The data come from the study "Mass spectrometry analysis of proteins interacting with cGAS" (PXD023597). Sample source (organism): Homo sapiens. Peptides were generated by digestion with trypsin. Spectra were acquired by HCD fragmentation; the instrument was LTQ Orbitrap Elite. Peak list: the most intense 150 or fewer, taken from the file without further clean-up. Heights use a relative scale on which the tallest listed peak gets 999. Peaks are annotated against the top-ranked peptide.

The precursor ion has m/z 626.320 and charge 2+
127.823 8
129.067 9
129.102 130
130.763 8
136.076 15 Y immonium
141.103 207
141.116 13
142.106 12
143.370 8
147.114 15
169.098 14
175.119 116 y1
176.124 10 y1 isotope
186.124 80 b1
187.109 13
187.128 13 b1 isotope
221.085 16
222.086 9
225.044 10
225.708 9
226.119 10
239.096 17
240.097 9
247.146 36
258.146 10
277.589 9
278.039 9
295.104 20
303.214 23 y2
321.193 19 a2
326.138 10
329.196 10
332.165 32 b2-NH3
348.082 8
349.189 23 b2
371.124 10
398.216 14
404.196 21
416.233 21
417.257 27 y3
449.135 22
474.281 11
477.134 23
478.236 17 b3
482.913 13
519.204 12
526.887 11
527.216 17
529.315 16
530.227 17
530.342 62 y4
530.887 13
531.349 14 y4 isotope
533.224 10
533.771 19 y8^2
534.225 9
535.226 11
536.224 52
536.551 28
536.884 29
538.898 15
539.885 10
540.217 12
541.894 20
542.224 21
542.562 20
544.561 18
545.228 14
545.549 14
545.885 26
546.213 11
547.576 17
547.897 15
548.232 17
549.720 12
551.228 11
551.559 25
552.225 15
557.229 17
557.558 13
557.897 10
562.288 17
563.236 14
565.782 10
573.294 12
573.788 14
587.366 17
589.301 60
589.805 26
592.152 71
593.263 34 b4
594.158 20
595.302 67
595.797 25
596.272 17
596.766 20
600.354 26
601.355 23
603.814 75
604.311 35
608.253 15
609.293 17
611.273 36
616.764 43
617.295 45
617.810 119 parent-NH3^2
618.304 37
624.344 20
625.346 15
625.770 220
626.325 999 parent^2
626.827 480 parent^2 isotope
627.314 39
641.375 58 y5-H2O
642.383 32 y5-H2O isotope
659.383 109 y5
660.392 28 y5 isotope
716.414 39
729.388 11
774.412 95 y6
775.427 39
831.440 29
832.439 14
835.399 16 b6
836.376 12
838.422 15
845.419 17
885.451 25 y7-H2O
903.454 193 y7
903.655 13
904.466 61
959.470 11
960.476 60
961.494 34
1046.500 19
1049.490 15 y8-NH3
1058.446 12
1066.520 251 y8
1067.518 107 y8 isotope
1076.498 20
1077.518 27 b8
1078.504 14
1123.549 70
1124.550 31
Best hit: (cam)-KYEDEINKR - 0.55; or K(cam)YEDEINKR - 0.35
Too few site-determining ions to place the modification firmly.
Measured neutral mass: 1250.625 Da